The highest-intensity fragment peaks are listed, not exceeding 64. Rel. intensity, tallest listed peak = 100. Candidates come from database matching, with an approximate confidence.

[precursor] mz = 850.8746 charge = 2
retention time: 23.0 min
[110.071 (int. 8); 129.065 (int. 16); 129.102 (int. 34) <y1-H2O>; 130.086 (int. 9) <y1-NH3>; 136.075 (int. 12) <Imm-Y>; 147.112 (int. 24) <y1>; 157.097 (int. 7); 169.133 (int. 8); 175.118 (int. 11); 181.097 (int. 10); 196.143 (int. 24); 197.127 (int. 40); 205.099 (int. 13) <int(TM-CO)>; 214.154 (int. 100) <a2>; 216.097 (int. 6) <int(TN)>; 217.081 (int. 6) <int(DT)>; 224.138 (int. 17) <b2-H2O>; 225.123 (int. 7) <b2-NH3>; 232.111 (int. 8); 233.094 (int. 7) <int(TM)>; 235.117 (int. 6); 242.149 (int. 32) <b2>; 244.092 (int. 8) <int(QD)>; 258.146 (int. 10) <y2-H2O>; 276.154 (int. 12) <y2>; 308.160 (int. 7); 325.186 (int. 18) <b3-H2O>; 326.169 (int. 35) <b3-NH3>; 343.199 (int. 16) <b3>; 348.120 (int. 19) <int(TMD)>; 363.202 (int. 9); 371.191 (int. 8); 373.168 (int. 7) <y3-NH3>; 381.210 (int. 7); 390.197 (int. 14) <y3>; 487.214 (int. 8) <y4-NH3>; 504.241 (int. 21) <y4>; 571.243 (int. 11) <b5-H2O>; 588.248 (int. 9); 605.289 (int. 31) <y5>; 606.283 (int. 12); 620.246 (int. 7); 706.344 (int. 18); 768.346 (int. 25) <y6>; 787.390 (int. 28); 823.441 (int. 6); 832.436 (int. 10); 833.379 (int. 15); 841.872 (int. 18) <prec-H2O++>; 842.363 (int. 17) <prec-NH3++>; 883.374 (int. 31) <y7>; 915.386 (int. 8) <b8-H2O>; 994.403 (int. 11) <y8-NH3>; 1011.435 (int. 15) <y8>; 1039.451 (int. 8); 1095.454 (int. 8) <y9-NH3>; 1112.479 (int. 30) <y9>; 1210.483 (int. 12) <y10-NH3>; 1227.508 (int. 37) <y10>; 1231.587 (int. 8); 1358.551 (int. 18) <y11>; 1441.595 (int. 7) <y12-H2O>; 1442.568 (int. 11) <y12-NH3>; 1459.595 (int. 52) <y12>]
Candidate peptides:
#1 QITMDTQDYTNNEK (confidence 99%)
Theoretical neutral mass: 1699.7359 Da | Precursor neutral mass: 1699.735 Da

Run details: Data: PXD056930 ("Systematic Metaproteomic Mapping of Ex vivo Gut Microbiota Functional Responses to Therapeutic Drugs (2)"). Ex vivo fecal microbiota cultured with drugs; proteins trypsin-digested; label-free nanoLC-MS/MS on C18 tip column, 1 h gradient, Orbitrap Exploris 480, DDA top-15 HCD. Conditions of this sample: organism: human gut metagenome; material: feces (ex vivo cultured gut microbiota). Digest: trypsin. Spectra from Orbitrap Exploris 480, fragmentation method HCD.